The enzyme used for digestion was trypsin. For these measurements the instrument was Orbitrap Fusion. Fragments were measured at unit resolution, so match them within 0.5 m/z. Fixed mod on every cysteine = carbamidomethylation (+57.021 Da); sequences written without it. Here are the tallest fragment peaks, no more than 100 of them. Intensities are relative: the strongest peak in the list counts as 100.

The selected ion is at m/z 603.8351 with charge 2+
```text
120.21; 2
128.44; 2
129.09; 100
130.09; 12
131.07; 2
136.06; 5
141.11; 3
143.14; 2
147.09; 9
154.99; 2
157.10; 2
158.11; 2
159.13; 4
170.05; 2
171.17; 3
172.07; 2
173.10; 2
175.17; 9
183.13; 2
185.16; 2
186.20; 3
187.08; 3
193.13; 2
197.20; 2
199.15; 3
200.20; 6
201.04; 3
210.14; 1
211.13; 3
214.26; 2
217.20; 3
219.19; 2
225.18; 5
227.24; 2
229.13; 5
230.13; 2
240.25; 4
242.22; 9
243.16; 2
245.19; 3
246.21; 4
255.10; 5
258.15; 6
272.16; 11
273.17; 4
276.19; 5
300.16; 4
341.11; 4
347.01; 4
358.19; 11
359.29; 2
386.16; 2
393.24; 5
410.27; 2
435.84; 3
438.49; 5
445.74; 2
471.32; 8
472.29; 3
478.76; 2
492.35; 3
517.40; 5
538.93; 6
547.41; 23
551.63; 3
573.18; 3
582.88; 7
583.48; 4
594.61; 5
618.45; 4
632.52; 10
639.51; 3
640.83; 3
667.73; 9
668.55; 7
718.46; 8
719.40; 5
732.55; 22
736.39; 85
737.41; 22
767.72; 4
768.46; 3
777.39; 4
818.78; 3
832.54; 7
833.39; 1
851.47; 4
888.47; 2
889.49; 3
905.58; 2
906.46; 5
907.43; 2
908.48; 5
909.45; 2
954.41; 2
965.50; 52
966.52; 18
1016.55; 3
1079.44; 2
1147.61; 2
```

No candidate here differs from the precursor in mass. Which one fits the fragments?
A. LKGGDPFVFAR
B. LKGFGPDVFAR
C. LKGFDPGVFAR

Option A, LKGGDPFVFAR.

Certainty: 0.99
Annotation: 120.21: imm. F | 157.10: y1-H2O | 175.17: y1 | 214.26: a2 | 225.18: b2-NH3 | 229.13: y2-NH3 | 242.22: b2 | 246.21: y2 | 358.19: b7++ | 393.24: y3 | 471.32: b5 | 472.29: b5 isotope | 492.35: y4 | 547.41: y10++ | 718.46: y6-H2O | 736.39: y6 | 737.41: y6 isotope | 851.47: y7 | 908.48: y8 | 909.45: y8 isotope | 965.50: y9 | 966.52: y9 isotope